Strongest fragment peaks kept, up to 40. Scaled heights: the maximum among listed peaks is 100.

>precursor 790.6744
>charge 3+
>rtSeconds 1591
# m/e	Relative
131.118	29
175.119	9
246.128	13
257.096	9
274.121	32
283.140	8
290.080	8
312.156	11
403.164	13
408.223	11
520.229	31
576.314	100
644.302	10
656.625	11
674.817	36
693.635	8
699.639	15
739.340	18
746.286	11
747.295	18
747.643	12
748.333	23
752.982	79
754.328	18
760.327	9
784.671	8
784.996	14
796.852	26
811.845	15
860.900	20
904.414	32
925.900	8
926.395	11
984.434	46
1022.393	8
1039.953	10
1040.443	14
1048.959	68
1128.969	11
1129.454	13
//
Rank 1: LC(+57.02)EC(+57.02)SKDEVRTEDLDANC(+57.02)R, near certain
Precursor error: -1.4 ppm
Backbone bonds with an ion: 12 of 18
Observed mass: 2369.001 Da
Order taken from the database: V9-E12, L14-D15, A16-C18
Ions assigned: 175.119 = y1, 520.229 = y4, 748.333 = y6, 674.817 = y11²⁺, 739.340 = y12²⁺, 796.852 = y13²⁺, 860.900 = y14²⁺, 904.414 = y15²⁺, 984.434 = y16²⁺, 656.625 = y16³⁺, 1048.959 = y17²⁺, 699.639 = y17³⁺, 1128.969 = y18²⁺, 752.982 = y18³⁺, 274.121 = b2, 403.164 = b3, 1022.393 = b8, 754.328 = b12²⁺, 811.845 = b13²⁺, 925.900 = b15²⁺, 1039.953 = y17-H2O²⁺, 1040.443 = y17-NH3²⁺, 246.128 = a2, 784.671 = precursor-H2O³⁺, 784.996 = precursor-NH3³⁺, 290.080 = C(+57.02)E internal, 926.395 = b15²⁺ iso1

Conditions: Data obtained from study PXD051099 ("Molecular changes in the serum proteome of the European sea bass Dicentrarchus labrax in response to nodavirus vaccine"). Origin (species): Dicentrarchus labrax. Recorded for this sample: material: blood serum. The sample was digested using trypsin. The instrument used was Orbitrap Exploris 480.